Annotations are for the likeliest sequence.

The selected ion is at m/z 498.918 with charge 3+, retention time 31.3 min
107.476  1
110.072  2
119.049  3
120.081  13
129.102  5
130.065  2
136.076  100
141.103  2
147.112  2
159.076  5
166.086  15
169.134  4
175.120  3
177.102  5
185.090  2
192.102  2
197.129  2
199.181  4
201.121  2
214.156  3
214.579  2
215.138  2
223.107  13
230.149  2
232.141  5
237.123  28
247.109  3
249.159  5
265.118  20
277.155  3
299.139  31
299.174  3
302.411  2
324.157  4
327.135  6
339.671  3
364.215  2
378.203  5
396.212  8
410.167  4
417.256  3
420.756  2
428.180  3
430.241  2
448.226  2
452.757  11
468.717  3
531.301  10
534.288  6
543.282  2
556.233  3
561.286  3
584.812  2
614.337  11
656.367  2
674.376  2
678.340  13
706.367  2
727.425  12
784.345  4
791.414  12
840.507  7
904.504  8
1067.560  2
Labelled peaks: 175.12 y(1) | 232.14 y(2) | 417.26 y(3) | 531.30 y(4) | 678.34 y(5) | 339.67 y(5)++ | 791.41 y(6) | 396.21 y(6)++ | 904.50 y(7) | 452.76 y(7)++ | 1067.56 y(8) | 534.29 y(8)++ | 584.81 y(9)++ | 327.14 b(2) | 428.18 b(3) | 614.34 y(5)-CH4SO | 727.43 y(6)-CH4SO | 364.22 y(6)-CH4SO++ | 840.51 y(7)-CH4SO | 420.76 y(7)-CH4SO++ | 410.17 b(3)-H2O | 299.14 a(2) | 237.12 int YT-CO | 247.11 int YT-H2O | 249.16 int YL-CO | 265.12 int YT | 277.16 int YL | 378.20 int TYL | 136.08 imm(Y)
First choice: YYTYLIM[+15.9949]NK[+57.0215]GR
Probability: 0.90
Modifications: oxidation on M7 and carbamidomethylation on K9; Formula: C68H103N17O19S; Backbone bonds with an ion: 9 of 10; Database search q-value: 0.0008; Protein: Complement C3 (C3, P01024); Position in protein: 489-499; Species: Homo sapiens; Residues the ladder does not order: none

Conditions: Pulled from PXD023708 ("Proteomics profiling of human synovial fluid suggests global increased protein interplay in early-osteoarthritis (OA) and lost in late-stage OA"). Derived from Homo sapiens. Conditions of this sample: material: synovial fluid; clinical group: knee osteoarthritis. Proteins were digested with trypsin. Precursors were fragmented using HCD; instrument: Q Exactive HF-X.